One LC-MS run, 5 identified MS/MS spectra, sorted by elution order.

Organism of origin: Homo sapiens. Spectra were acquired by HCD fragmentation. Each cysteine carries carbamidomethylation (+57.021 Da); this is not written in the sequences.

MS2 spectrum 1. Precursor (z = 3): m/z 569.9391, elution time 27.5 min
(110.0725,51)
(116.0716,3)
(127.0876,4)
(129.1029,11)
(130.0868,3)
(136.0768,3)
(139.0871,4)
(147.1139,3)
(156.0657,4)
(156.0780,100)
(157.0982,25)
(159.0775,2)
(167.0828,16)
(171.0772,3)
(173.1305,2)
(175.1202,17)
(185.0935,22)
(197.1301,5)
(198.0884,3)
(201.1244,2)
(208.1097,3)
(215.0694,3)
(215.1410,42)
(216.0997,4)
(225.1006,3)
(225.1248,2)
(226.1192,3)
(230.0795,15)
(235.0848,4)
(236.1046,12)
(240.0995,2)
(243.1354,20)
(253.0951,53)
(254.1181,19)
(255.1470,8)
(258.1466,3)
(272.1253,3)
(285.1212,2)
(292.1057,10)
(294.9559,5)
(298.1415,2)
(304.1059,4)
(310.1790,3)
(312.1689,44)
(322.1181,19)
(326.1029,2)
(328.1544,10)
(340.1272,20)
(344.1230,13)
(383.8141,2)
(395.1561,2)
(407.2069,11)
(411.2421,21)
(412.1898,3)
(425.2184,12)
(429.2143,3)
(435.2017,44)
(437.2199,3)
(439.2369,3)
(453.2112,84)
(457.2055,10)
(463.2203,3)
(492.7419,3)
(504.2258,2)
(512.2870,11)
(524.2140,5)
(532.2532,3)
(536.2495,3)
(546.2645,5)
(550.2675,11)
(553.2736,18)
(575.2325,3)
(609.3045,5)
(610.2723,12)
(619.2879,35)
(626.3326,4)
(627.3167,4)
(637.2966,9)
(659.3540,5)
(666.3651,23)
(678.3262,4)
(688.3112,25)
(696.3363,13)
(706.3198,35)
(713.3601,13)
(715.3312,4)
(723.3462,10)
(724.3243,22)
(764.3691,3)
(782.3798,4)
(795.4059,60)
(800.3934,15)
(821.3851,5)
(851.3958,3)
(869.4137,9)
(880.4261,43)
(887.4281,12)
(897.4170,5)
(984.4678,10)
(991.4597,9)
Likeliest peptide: HDSLPSSPSSSNTVGVH (prob. 0.99)
Modifications: none | Precursor mass error: +5.5 ppm | Explained intensity: 60% | Taxon: Homo sapiens | Precursor neutral mass: 1706.795 Da
Explained peaks:
mz,ion
110.0725,imm(H)
129.1029,VG-28 internal
156.0780,y1
157.0982,VG internal
167.0828,PS-18 internal
173.1305,SL-28 internal
185.0935,PS internal
198.0884,NT-18 internal
201.1244,SL internal
216.0997,NT internal
225.1006,a2
235.0848,b2-18
253.0951,b2
255.1470,y2
258.1466,TVG internal
272.1253,PSS internal
312.1689,y3
322.1181,b3-18
340.1272,b3
411.2421,y4
425.2184,a4
435.2017,b4-18
453.2112,b4
492.7419,y10(2+)
512.2870,y5
532.2532,b5-18
550.2675,b5
609.3045,y6-17
619.2879,b6-18
626.3326,y6
637.2966,b6
696.3363,y7-17
706.3198,b7-18
713.3601,y7
724.3243,b7
782.3798,y8-18
800.3934,y8
821.3851,b8
869.4137,y9-18
887.4281,y9
984.4678,y10

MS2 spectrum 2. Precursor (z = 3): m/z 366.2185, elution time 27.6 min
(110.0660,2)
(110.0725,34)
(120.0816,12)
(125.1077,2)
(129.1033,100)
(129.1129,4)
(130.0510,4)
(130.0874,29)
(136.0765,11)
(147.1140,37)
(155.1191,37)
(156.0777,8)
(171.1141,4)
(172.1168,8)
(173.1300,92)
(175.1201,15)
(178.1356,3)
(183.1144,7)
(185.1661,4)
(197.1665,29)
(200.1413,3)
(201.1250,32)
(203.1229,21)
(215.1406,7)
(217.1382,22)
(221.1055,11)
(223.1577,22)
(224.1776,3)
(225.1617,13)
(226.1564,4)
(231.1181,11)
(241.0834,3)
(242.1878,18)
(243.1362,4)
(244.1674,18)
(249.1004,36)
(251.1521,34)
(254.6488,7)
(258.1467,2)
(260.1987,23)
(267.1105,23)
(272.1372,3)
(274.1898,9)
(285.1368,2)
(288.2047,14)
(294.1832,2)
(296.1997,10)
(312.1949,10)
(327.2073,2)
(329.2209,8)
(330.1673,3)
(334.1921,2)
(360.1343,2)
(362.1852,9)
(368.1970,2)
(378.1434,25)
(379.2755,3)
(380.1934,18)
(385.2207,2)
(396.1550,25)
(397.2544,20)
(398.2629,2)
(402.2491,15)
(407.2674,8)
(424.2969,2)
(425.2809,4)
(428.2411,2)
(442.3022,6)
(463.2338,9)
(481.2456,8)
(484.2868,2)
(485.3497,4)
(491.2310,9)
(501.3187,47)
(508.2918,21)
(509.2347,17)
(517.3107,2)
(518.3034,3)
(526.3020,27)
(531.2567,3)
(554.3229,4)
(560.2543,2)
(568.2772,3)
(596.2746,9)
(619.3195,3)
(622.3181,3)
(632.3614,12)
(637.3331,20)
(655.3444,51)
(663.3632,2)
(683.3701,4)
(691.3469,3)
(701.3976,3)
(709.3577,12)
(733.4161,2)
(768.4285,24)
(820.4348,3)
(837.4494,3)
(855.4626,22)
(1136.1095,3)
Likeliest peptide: KLSLEEHIK (prob. 0.99)
Modifications: none | Precursor mass error: +4.4 ppm | Explained intensity: 45% | Taxon: Homo sapiens | Precursor neutral mass: 1095.634 Da
Explained peaks:
mz,ion
110.0725,imm(H)
129.1033,y1-18
130.0874,y1-17
147.1140,y1
224.1776,b2-18
225.1617,b2-17
242.1878,b2
254.6488,y4-18(2+)
260.1987,y2
312.1949,b3-17
329.2209,b3
330.1673,SLE internal
362.1852,EHI-18 internal
378.1434,EEH-18 internal
380.1934,EHI internal
396.1550,EEH internal
397.2544,y3
424.2969,b4-18
425.2809,b4-17
442.3022,b4
508.2918,y4-18
509.2347,LEEH internal
526.3020,y4
554.3229,b5-17
637.3331,y5-18
655.3444,y5
683.3701,b6-17
768.4285,y6
837.4494,b7
855.4626,y7

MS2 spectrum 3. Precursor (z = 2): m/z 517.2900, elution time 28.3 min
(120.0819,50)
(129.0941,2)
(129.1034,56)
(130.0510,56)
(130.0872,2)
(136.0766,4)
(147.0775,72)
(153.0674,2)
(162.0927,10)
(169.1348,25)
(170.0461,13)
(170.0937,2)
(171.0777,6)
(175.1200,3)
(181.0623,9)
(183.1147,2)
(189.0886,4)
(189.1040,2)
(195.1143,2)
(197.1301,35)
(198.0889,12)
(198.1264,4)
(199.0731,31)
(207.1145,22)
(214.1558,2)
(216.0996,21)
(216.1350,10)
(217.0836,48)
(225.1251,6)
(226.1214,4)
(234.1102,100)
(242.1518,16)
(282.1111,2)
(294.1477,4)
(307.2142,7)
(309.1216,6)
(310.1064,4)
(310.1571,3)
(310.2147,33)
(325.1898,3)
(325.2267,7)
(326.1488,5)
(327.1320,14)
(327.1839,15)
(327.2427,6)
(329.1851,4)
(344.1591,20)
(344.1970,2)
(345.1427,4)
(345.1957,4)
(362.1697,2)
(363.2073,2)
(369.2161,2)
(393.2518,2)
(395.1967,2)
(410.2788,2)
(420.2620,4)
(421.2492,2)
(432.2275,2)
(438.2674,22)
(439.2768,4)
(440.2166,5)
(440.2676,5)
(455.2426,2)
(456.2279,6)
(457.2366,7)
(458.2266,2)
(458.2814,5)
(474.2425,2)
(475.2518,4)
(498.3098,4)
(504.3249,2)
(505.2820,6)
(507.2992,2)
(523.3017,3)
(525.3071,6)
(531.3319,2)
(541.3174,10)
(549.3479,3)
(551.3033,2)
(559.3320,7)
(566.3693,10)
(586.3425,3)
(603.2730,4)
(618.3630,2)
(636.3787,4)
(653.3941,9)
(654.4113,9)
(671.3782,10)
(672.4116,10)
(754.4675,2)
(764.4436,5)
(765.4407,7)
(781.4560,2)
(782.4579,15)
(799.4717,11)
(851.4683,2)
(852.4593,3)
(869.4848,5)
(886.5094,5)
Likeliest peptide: FSKPVLQSQ (prob. 0.99)
Modifications: none | Precursor mass error: +4.9 ppm | Explained intensity: 62% | Taxon: Homo sapiens | Precursor neutral mass: 1032.565 Da
Explained peaks:
mz,ion
120.0819,imm(F)
130.0510,y1-17
147.0775,y1
169.1348,PV-28 internal
197.1301,PV internal
198.1264,SK-18 internal
207.1145,a2
214.1558,LQ-28 internal
216.0996,y2-18
216.1350,SK internal
217.0836,y2-17
234.1102,y2
242.1518,LQ internal
310.2147,PVL internal
325.2267,KPV internal
329.1851,LQS internal
344.1591,y3-18
345.1427,y3-17
345.1957,b3-18
362.1697,y3
363.2073,b3
458.2266,y4-17
475.2518,y4
525.3071,PVLQS internal
531.3319,a5
541.3174,b5-18
559.3320,b5
654.4113,b6-18
671.3782,y6
672.4116,b6
781.4560,y7-18
782.4579,b7-18
799.4717,y7
869.4848,b8-18
886.5094,y8

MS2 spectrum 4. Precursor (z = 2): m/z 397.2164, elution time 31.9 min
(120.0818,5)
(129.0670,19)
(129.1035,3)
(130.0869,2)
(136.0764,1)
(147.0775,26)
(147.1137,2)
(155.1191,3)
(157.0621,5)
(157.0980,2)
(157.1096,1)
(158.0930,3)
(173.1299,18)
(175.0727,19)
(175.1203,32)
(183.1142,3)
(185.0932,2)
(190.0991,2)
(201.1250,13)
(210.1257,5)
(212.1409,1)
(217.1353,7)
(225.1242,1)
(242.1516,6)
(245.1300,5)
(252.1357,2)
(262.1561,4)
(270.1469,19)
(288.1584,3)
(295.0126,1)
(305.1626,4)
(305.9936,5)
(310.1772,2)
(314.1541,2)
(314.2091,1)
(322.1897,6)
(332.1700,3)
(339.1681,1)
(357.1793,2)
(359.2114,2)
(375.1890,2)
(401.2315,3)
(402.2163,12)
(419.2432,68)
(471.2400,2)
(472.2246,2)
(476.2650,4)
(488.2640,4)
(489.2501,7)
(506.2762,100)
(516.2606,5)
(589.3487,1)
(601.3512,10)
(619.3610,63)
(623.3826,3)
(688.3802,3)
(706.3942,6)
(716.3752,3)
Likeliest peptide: SSLSPFR (prob. 0.99)
Modifications: none | Precursor mass error: +6.6 ppm | Explained intensity: 82% | Taxon: Homo sapiens | Precursor neutral mass: 792.418 Da
Explained peaks:
mz,ion
120.0818,imm(F)
147.0775,a2
157.0621,b2-18
157.0980,SP-28 internal
157.1096,y1-18
158.0930,y1-17
173.1299,SL-28 internal
175.0727,b2
175.1203,y1
183.1142,SL-18 internal
185.0932,SP internal
201.1250,SL internal
245.1300,y4-17(2+)
270.1469,b3-18
288.1584,b3
305.1626,y2-17
322.1897,y2
357.1793,b4-18
375.1890,b4
401.2315,y3-18
402.2163,y3-17
419.2432,y3
488.2640,y4-18
489.2501,y4-17
506.2762,y4
601.3512,y5-18
619.3610,y5
688.3802,y6-18
706.3942,y6

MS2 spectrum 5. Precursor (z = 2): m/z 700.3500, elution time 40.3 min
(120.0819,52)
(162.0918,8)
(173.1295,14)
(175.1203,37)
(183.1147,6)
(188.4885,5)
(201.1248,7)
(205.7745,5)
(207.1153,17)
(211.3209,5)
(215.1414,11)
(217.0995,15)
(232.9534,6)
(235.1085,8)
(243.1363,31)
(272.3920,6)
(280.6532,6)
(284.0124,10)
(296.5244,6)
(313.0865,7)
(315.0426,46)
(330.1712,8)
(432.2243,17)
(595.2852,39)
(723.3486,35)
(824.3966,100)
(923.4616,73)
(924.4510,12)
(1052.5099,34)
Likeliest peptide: FSLEVTQYQER (prob. 0.99)
Modifications: none | Precursor mass error: +5.4 ppm | Explained intensity: 81% | Taxon: Homo sapiens | Precursor neutral mass: 1398.685 Da
Explained peaks:
mz,ion
120.0819,imm(F)
173.1295,SL-28 internal
175.1203,y1
183.1147,SL-18 internal
201.1248,SL internal
207.1153,a2
215.1414,LE-28 internal
217.0995,b2-18
235.1085,b2
243.1363,LE internal
330.1712,SLE internal
432.2243,y3
595.2852,y4
723.3486,y5
824.3966,y6
923.4616,y7
1052.5099,y8